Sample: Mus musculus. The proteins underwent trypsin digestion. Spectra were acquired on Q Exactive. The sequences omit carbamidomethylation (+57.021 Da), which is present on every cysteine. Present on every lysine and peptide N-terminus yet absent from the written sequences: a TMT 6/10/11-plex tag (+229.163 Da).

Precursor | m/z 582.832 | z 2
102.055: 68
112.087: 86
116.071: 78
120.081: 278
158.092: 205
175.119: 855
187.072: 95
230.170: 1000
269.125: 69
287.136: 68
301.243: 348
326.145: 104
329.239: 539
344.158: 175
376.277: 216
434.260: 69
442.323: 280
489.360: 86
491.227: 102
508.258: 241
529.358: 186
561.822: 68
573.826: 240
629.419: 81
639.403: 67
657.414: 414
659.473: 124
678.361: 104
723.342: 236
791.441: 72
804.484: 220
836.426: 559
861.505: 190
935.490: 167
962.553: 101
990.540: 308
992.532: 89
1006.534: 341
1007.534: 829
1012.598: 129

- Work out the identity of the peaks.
  175.119 -> y1; 723.342 -> y6; 836.426 -> y7; 329.239 -> b1; 442.323 -> b2; 529.358 -> b3; 657.414 -> b4; 804.484 -> b5; 861.505 -> b6; 990.540 -> b7; 158.092 -> y1-NH3; 287.136 -> y2-NH3; 344.158 -> y3-NH3; 491.227 -> y4-NH3; 639.403 -> b4-H2O; 301.243 -> a1; 629.419 -> a4; 962.553 -> a7; 573.826 -> p-H2O++; 187.072 -> int. GE; 102.055 -> E immonium; 112.087 -> R-NH3 immonium; 120.081 -> F immonium; 230.170 -> whole tag

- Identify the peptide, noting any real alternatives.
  {"VLSQFGER": "confident"}

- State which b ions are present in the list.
  b1, b2, b3, b4, b5, b6 and b7.

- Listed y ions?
  y1, y6 and y7.

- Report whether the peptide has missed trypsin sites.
  Zero missed sites.

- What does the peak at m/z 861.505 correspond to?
  m/z 861.505 is labelled b6, which refers to the first 6 residues (VLSQFG), charge 1+.